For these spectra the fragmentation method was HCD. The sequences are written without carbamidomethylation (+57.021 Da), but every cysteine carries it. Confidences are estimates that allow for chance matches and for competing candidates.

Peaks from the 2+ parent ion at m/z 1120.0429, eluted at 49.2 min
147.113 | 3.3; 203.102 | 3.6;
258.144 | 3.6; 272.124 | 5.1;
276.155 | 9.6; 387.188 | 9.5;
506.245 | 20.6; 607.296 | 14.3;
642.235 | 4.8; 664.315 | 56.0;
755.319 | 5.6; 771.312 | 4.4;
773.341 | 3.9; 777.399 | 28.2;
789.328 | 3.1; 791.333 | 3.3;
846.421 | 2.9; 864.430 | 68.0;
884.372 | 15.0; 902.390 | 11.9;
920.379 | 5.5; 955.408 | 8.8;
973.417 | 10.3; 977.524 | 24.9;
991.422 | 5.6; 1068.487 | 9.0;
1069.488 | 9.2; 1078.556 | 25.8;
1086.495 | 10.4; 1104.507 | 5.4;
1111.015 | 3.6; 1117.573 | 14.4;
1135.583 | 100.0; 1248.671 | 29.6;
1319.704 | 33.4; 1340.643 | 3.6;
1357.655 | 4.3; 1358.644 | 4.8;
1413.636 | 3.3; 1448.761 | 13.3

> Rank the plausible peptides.
TTSASDDLEALGTLSLGTTEEK
Posterior probability: 0.99

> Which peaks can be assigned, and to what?
147.113,y(1)
276.155,y(2)
506.245,y(4)
607.296,y(5)
664.315,y(6)
777.399,y(7)
864.430,y(8)
977.524,y(9)
1078.556,y(10)
1135.583,y(11)
1248.671,y(12)
1319.704,y(13)
1448.761,y(14)
203.102,b(2)
791.333,b(8)
920.379,b(9)
991.422,b(10)
1104.507,b(11)
258.144,y(2)-H2O
387.188,y(3)-H2O
846.421,y(8)-H2O
1117.573,y(11)-H2O
272.124,b(3)-H2O
973.417,b(10)-H2O
1086.495,b(11)-H2O
1357.655,b(14)-H2O

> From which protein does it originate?
NCK-interacting protein with SH3 domain (NCKIPSD, Q9NZQ3), residues 280 to 301.

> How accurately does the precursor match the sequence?
Theoretical m/z 1120.0448; mass error -1.7 ppm.